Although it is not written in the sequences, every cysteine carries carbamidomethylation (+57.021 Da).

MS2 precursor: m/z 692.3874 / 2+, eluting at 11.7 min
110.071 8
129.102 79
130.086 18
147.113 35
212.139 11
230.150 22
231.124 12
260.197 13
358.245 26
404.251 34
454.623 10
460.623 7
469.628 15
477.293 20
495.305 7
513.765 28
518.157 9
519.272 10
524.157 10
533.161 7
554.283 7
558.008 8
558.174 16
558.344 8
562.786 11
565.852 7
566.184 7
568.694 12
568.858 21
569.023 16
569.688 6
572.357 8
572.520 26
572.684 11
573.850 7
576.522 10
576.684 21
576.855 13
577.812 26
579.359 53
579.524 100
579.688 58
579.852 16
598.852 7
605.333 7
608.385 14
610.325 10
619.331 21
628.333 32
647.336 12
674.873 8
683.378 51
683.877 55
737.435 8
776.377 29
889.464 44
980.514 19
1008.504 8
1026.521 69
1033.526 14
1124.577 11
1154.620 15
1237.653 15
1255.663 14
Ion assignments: 147.113 = y1; 260.197 = y2; 404.251 = y4; 519.272 = y5; 647.336 = y6; 776.377 = y7; 889.464 = y8; 1026.521 = y9; 513.765 = y9++; 1154.620 = y10; 577.812 = y10++; 1255.663 = y11; 628.333 = y11++; 230.150 = b2; 358.245 = b3; 495.305 = b4; 608.385 = b5; 737.435 = b6; 980.514 = b8; 1124.577 = b10; 562.786 = b10++; 1237.653 = b11; 619.331 = b11++; 129.102 = y1-H2O; 130.086 = y1-NH3; 1008.504 = y9-H2O; 212.139 = b2-H2O; 477.293 = b4-H2O; 610.325 = b11-H2O++; 683.378 = precursor-H2O++; 683.877 = precursor-NH3++; 110.071 = H immonium
Plausible peptides:
1) KTKHLEQN(+0.98)GSLK 95%
Modifications: deamidation on N8; Chemical formula: C59H102N18O20; Calculated monoisotopic mass: 1382.7518 Da; From protein: E3 ubiquitin-protein ligase RNF169 (RNF169, Q8NCN4); Protein positions: 627-638; Organism: Homo sapiens; Precursor neutral mass: 1382.760 Da; Residues the ladder does not order: G9-S10

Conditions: The sample is from Homo sapiens. Sample details: strain: SUP-B15; material: cells; extract: HLA class I bound peptides (immunoprecipitation); method: Q Exactive. Precursor fragmentation: HCD.